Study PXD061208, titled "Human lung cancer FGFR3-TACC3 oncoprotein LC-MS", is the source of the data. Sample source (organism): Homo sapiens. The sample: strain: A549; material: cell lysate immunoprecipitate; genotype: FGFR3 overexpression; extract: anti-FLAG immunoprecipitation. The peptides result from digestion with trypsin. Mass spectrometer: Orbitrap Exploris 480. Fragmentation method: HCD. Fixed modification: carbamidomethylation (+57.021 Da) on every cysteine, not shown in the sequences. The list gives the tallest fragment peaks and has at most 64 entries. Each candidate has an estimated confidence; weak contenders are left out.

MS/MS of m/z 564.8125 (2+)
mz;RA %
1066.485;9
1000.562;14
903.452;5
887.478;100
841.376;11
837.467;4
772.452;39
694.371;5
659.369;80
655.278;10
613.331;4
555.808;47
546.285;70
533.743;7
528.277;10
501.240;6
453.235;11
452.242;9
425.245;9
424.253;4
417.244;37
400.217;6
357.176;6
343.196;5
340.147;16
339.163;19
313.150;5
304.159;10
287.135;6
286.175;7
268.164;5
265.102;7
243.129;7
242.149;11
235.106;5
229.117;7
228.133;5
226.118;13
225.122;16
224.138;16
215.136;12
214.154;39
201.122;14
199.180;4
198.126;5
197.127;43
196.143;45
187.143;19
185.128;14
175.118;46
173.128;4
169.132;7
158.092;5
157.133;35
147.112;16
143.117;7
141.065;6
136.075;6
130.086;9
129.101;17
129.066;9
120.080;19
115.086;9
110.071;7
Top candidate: QLDLLELER (prob. 0.99)
Mods: none; Chemical formula: C49H85N13O17; Cleavages seen: 8 of 8; Protein: DNA-binding protein SMUBP-2 (IGHMBP2, P38935); Protein positions: 13-21; Species: Homo sapiens; Observed mass: 1127.610 Da
What each peak is: 158.092 -> y1-NH3, 175.118 -> y1, 201.122 -> int LD-CO, 214.154 -> a2, 224.138 -> b2-H2O, 225.122 -> b2-NH3, 229.117 -> int LD, 242.149 -> b2, 287.135 -> y2-NH3, 304.159 -> y2, 339.163 -> b3-H2O, 340.147 -> b3-NH3, 357.176 -> b3, 400.217 -> y3-NH3, 417.244 -> y3, 453.235 -> b4-NH3, 528.277 -> y4-H2O, 546.285 -> y4, 555.808 -> p-H2O(2+), 659.369 -> y5, 694.371 -> b6-H2O, 772.452 -> y6, 887.478 -> y7, 1000.562 -> y8